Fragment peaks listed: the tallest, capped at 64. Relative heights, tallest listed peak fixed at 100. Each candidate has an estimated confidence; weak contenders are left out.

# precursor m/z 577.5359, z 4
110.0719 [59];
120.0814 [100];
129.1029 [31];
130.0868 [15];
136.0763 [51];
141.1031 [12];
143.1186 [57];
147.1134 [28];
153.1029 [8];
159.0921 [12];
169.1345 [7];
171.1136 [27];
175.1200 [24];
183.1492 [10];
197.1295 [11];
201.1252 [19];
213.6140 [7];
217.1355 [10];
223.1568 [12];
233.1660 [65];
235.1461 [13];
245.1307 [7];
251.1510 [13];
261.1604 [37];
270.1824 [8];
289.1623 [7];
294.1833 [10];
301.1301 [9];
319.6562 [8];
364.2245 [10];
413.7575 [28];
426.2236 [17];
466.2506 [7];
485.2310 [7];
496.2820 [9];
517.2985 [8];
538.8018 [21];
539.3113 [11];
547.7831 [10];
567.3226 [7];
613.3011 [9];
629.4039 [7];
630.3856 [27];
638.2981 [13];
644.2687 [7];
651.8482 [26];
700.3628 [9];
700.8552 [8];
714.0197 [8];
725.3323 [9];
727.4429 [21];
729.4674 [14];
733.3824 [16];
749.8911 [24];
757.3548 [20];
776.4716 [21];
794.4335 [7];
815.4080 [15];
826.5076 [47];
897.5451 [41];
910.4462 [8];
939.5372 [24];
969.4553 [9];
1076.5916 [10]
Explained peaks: 175.1200 y1, 289.1623 y3, 426.2236 y4, 213.6140 y4++, 638.2981 y6, 319.6562 y6++, 725.3323 y7, 969.4553 y9, 485.2310 y9++, 757.3548 y13++, 251.1510 b2, 794.4335 b6, 466.2506 b7++, 547.7831 b8++, 613.3011 b9++, 223.1568 a2, 110.0719 immonium H, 120.0814 immonium F, 136.0763 immonium Y, 159.0921 immonium W
Ranking:
1) HLWPLFHYMLPFSPDHGGR - very strong
Modified residues: none | Share of listed intensity explained: 33% | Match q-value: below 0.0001 | Measured neutral mass: 2306.114 Da | Order taken from the database: H1-L2, W3-F6, P11-F12, P14-D15

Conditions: The peptides come from proteins digested with trypsin. Fragment ions were generated by HCD.